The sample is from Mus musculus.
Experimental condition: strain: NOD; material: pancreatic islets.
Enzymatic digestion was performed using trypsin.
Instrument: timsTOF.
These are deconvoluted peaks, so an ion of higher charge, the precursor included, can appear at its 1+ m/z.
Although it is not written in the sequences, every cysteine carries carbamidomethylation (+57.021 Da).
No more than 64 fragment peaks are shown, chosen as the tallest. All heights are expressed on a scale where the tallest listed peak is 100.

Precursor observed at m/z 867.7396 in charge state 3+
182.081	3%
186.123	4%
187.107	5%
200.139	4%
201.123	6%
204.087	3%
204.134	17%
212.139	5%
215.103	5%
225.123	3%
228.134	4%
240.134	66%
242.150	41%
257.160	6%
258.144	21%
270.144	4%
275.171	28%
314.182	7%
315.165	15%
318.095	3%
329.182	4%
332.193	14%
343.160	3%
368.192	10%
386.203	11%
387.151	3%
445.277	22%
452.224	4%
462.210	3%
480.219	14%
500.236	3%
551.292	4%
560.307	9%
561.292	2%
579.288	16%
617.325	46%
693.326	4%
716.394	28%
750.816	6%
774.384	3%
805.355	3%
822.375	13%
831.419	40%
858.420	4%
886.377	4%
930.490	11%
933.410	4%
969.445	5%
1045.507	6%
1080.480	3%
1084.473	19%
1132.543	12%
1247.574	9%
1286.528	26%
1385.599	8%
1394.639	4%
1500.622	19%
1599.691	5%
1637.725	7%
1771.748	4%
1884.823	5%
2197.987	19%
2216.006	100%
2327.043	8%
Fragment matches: no assignments
Suggested sequence: unassigned